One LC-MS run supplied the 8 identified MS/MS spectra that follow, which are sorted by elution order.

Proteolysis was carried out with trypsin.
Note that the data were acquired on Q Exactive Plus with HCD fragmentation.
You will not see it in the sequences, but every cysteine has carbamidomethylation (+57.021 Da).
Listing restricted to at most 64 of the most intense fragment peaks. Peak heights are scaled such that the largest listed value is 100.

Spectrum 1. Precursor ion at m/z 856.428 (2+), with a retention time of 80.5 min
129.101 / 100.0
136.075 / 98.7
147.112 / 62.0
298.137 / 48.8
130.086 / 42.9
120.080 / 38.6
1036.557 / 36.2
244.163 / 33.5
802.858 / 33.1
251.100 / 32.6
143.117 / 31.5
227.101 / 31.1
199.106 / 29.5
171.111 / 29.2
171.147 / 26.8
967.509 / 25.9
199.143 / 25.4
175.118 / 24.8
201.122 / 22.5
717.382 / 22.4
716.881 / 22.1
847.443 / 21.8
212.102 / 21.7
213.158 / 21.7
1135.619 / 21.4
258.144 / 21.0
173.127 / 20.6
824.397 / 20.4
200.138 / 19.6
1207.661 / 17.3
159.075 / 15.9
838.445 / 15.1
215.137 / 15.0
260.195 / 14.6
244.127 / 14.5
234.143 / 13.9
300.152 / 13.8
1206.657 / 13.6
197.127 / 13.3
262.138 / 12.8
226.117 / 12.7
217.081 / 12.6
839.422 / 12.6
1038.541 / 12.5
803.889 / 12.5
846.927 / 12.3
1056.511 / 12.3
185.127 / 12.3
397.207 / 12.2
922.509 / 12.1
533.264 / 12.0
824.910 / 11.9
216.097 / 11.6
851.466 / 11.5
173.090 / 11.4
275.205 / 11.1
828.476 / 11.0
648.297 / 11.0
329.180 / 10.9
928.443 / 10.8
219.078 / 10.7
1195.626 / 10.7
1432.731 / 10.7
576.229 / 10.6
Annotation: 147.112: y1 | 275.205: y2 | 851.466: y7 | 922.509: y8 | 1036.557: y9 | 1135.619: y10 | 1206.657: y11 | 716.881: y13++ | 576.229: b5 | 129.101: y1-H2O | 130.086: y1-NH3 | 251.100: a2 | 298.137: internal-PEA | 300.152: internal-EAV | 397.207: internal-PEAV | 120.080: F immonium | 136.075: Y immonium | 717.382: y13++ isotope | 1207.661: y11 isotope
Likeliest peptide: DYPEAVNAQVFMAKK picked at isotope +1 (prob. 0.99)
Monoisotopic mass: 1709.8447 Da | Share of listed intensity explained: 44% | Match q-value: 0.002

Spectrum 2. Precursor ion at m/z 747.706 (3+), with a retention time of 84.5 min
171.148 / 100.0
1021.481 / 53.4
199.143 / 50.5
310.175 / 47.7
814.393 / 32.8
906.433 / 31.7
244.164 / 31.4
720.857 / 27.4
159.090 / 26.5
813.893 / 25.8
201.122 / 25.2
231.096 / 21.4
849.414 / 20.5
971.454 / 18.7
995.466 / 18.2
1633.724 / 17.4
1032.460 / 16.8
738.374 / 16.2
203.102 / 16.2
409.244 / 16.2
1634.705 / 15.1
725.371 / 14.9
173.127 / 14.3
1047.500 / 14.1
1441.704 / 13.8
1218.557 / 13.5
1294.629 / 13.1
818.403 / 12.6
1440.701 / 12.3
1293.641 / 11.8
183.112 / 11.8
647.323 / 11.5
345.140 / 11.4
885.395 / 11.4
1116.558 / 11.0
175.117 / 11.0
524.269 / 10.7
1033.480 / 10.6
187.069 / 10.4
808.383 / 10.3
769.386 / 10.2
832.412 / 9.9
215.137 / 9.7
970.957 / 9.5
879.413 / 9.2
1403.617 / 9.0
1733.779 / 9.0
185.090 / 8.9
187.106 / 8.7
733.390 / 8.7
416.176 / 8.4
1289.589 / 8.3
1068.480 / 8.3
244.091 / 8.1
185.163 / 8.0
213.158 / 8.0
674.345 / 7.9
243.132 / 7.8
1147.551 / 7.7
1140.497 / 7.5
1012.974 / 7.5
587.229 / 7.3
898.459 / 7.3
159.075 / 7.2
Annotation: 310.175: y2 | 409.244: y3 | 524.269: y4 | 995.466: y9 | 1293.641: y12 | 647.323: y12++ | 1440.701: y13 | 720.857: y13++ | 813.893: y14++ | 849.414: y15++ | 906.433: y16++ | 970.957: y17++ | 1021.481: y18++ | 199.143: b2 | 1047.500: b19++ | 1012.974: y18-NH3++ | 171.148: a2 | 159.075: internal-GT | 173.127: internal-VT-CO | 183.112: internal-VT-H2O | 185.090: internal-PS | 201.122: internal-VT | 203.102: internal-TE-CO | 231.096: internal-TE | 244.091: internal-EN | 345.140: internal-TEN | 416.176: internal-TENA | 587.229: internal-PSGTED | 159.090: W immonium | 814.393: y14++ isotope | 971.454: y17++ isotope | 1441.704: y13 isotope
Likeliest peptide: VVTENAWFAARPSGTEDVYK picked at isotope +1 (prob. 0.99)
Monoisotopic mass: 2239.0909 Da | Share of listed intensity explained: 66% | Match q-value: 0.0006

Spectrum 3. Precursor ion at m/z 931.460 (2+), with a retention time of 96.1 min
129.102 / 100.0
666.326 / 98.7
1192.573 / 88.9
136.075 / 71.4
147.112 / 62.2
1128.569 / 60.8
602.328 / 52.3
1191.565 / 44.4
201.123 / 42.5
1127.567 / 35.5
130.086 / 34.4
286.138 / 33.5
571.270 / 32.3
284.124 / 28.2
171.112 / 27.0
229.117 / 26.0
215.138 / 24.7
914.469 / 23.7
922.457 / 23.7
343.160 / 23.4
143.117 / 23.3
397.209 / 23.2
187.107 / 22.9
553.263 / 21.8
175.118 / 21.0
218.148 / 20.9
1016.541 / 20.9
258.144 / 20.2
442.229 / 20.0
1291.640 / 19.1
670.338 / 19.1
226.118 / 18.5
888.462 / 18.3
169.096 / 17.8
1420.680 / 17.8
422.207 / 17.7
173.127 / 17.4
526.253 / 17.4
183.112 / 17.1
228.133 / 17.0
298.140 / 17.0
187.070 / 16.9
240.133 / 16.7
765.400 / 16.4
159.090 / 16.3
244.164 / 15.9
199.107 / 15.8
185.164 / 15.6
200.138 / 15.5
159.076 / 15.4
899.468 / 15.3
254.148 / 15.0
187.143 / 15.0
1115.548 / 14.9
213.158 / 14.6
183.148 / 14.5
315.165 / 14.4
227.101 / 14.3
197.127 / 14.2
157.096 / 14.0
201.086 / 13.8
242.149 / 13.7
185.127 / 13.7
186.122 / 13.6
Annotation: 147.112: y1 | 422.207: y3 | 666.326: y5 | 765.400: y6 | 1191.565: y10 | 286.138: b3 | 343.160: b4 | 442.229: b5 | 571.270: b6 | 670.338: b7 | 129.102: y1-H2O | 130.086: y1-NH3 | 602.328: y5-CH4SO | 1127.567: y10-CH4SO | 553.263: b6-H2O | 258.144: a3 | 315.165: a4 | 298.140: internal-PAE | 397.209: internal-EVPA | 526.253: internal-PAEEV | 1128.569: y10-CH4SO isotope | 1192.573: y10 isotope
Likeliest peptide: GDLGVEVPAEEVPFM(+15.99)QK picked at isotope +1 (prob. 0.98)
Monoisotopic mass: 1859.8975 Da | Share of listed intensity explained: 51% | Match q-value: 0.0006

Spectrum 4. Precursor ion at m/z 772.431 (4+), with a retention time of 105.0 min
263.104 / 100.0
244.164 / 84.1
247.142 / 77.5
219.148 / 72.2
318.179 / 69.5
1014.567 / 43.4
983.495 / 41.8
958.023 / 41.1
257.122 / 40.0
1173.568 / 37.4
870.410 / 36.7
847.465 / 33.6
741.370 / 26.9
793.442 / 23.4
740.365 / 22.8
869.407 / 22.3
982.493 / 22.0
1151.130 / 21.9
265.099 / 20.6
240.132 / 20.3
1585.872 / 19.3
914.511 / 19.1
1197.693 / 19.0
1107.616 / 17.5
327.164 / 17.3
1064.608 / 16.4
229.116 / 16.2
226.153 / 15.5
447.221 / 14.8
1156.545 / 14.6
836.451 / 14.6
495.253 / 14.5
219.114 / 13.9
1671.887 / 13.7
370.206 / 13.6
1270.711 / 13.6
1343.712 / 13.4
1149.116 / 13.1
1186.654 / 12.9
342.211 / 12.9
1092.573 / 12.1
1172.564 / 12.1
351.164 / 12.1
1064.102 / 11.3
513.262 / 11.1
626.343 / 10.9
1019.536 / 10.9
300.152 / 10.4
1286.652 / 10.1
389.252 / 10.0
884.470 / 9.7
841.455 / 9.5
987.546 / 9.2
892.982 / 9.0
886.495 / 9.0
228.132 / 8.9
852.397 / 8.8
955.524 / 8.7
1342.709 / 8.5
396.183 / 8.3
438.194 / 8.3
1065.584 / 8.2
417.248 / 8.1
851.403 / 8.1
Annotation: 244.164: y2 | 987.546: y10 | 1197.693: y12 | 1585.872: y16 | 793.442: y16++ | 914.511: y19++ | 958.023: y20++ | 1014.567: y21++ | 1064.102: y22++ | 1107.616: y23++ | 1151.130: y24++ | 1186.654: y25++ | 847.465: y27+++ | 247.142: b2 | 318.179: b3 | 417.248: b4 | 226.153: y2-H2O | 219.148: a2 | 389.252: a4 | 228.132: internal-GLG | 229.116: internal-VE | 240.132: internal-PAA | 300.152: internal-AVE | 327.164: internal-PAAS | 447.221: internal-FAVE | 513.262: internal-PAASSV | 1064.608: y22++ isotope
Likeliest peptide: VFAVEPAASSVISGGKPGPHPIQGLGAGFIPK picked at isotope +1 (prob. 0.90)
Monoisotopic mass: 3084.6760 Da | Share of listed intensity explained: 52% | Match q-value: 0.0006

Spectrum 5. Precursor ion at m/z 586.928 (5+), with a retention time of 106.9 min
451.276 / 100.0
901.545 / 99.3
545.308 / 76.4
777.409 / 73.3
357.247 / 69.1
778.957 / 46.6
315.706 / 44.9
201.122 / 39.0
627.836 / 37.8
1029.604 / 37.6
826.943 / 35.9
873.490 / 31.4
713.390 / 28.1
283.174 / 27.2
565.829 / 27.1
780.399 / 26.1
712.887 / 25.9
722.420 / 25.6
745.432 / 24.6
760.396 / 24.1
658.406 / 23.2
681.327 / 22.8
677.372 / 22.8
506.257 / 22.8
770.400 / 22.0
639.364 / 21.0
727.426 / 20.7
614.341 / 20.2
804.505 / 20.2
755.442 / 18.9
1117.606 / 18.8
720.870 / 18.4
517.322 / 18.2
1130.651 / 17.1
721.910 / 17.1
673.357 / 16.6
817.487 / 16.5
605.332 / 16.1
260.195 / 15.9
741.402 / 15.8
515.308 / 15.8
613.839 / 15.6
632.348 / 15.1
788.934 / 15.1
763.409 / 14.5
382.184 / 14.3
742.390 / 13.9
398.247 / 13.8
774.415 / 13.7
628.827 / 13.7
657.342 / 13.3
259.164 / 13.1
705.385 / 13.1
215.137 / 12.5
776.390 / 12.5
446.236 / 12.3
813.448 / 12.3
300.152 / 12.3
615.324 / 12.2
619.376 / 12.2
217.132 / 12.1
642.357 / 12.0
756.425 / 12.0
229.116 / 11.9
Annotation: 260.195: y2 | 357.247: y3 | 619.376: y5 | 901.545: y8 | 451.276: y8++ | 1029.604: y10 | 515.308: y10++ | 1130.651: y11 | 565.829: y11++ | 639.364: y12++ | 788.934: y15++ | 398.247: b3 | 658.406: b5 | 745.432: b6 | 873.490: b7 | 1117.606: b9 | 627.836: b10++ | 677.372: b11++ | 712.887: b12++ | 777.409: b13++ | 826.943: b14++ | 727.426: b6-H2O | 201.122: internal-LS | 229.116: internal-EV | 283.174: internal-PGK | 300.152: internal-VAE | 382.184: internal-PFH | 446.236: internal-PGKY | 545.308: internal-PGKYV | 642.357: internal-PGKYVP | 681.327: internal-PFHVAE | 713.390: b12++ isotope
Likeliest peptide: IQRFLSQPFHVAEVFTGAPGKYVPLK picked at isotope +1 (prob. 0.99)
Monoisotopic mass: 2928.6014 Da | Share of listed intensity explained: 63% | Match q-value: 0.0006

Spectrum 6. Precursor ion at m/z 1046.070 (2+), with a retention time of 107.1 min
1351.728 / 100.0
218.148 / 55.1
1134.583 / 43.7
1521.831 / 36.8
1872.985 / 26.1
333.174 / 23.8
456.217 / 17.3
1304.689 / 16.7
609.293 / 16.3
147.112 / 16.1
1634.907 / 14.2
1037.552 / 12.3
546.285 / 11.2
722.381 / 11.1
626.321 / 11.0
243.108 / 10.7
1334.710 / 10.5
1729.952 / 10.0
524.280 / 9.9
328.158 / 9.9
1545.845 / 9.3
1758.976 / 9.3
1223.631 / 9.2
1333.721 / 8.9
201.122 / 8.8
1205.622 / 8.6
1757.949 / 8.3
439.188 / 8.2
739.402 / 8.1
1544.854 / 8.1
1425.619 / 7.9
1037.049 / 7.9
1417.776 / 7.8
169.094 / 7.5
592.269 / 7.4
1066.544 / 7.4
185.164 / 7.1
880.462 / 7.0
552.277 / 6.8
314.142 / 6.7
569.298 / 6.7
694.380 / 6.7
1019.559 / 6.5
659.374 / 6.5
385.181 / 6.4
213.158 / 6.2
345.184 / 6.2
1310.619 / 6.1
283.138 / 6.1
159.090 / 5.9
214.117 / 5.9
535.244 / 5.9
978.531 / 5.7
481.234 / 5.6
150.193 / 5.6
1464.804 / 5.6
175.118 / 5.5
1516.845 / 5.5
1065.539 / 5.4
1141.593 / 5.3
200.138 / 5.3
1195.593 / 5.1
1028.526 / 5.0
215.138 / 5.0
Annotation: 147.112: y1 | 218.148: y2 | 333.174: y3 | 546.285: y6 | 659.374: y7 | 978.531: y9 | 1141.593: y10 | 1351.728: y12 | 1464.804: y13 | 1521.831: y14 | 1634.907: y15 | 214.117: b3 | 328.158: b4 | 456.217: b5 | 569.298: b6 | 626.321: b7 | 739.402: b8 | 1544.854: b14 | 1757.949: b17 | 1872.985: b18 | 200.138: y2-H2O | 201.122: y2-NH3 | 1334.710: y12-NH3 | 439.188: b5-NH3 | 552.277: b6-NH3 | 609.293: b7-NH3 | 722.381: b8-NH3 | 1516.845: a14 | 1729.952: a17 | 1037.049: p-NH3++ | 243.108: internal-NQ | 314.142: internal-ANQ | 385.181: internal-AANQ | 1037.552: p-NH3++ isotope | 1545.845: b14 isotope
Likeliest peptide: AAANQLGIPLYRYLGGVN(+0.98)AK picked at isotope +1 (prob. 0.90)
Monoisotopic mass: 2089.1320 Da | Share of listed intensity explained: 68%

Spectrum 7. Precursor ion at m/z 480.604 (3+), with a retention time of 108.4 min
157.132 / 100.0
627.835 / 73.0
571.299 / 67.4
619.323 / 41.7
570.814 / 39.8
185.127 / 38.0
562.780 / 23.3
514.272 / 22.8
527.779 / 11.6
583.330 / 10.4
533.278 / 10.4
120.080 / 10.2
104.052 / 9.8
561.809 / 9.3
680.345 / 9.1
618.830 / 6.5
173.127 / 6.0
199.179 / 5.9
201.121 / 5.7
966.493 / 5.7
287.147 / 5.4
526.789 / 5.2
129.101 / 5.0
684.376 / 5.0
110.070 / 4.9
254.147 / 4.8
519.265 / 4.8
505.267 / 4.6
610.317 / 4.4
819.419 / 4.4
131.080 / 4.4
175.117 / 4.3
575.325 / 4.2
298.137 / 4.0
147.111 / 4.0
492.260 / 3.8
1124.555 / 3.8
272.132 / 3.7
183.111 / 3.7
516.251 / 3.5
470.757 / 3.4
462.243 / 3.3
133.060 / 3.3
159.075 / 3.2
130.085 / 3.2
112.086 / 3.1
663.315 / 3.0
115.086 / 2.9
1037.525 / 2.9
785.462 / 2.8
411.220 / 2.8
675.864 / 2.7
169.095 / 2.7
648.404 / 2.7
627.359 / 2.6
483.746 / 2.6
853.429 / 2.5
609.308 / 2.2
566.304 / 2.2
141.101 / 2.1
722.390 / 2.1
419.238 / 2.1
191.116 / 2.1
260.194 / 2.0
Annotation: 133.060: y1 | 533.278: y4 | 680.345: y5 | 492.260: y7++ | 527.779: y8++ | 571.299: y9++ | 627.835: y10++ | 684.376: y11++ | 185.127: b2 | 272.132: y2-NH3 | 516.251: y4-NH3 | 663.315: y5-NH3 | 819.419: y6-NH3 | 966.493: y7-NH3 | 483.746: y7-NH3++ | 1037.525: y8-NH3 | 519.265: y8-NH3++ | 1124.555: y9-NH3 | 562.780: y9-NH3++ | 618.830: y10-H2O++ | 619.323: y10-NH3++ | 675.864: y11-NH3++ | 157.132: a2 | 131.080: internal-SA-CO | 159.075: internal-SA | 173.127: internal-LS-CO | 183.111: internal-LS-H2O | 201.121: internal-LS | 462.243: internal-SAFR | 112.086: R-NH3 immonium | 120.080: F immonium
Likeliest peptide: ALLSAFRFPFRN picked at isotope +1 (prob. 0.99)
Monoisotopic mass: 1437.7881 Da | Share of listed intensity explained: 71% | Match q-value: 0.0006

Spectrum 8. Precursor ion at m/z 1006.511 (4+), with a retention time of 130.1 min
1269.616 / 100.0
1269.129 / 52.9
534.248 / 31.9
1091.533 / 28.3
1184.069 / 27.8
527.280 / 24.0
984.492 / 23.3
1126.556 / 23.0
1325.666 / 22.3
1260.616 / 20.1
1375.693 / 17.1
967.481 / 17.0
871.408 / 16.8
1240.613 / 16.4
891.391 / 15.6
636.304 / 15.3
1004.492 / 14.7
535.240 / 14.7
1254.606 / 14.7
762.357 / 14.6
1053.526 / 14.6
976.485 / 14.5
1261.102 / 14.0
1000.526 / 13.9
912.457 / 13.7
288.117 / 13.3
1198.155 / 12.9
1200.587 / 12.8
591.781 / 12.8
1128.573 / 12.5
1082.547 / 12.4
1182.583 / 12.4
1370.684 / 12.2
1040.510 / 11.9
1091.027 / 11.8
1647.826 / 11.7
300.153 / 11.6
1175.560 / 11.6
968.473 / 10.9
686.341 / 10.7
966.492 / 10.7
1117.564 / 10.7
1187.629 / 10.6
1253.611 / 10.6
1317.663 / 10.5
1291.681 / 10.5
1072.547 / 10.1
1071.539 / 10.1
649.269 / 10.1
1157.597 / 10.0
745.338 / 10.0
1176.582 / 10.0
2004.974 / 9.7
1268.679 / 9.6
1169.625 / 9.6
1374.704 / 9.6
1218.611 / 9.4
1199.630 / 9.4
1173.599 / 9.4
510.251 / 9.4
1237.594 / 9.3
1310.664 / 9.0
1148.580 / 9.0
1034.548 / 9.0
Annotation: 534.248: y5 | 649.269: y6 | 762.357: y7 | 891.391: y8 | 1004.492: y9 | 1117.564: y10 | 1218.611: y11 | 1374.704: y12 | 1040.510: y18++ | 1091.027: y19++ | 1126.556: y20++ | 1184.069: y21++ | 1240.613: y22++ | 1269.129: y23++ | 1325.666: y24++ | 300.153: b3 | 527.280: b5 | 871.408: b8 | 984.492: b9 | 1071.539: b10 | 1200.587: b11 | 1370.684: b13 | 745.338: y7-NH3 | 1175.560: y21-NH3++ | 1260.616: y23-NH3++ | 510.251: b5-NH3 | 966.492: b9-H2O | 967.481: b9-NH3 | 1053.526: b10-H2O | 1182.583: b11-H2O | 1253.611: b12-H2O | 1254.606: b12-NH3 | 288.117: internal-SEA | 1072.547: b10 isotope | 1091.533: y19++ isotope
Likeliest peptide: AVENINTEISEAVLGLDATEQAYVDRTLIELDGTDNK picked at isotope +3 (prob. 0.99)
Monoisotopic mass: 4018.9859 Da | Share of listed intensity explained: 58% | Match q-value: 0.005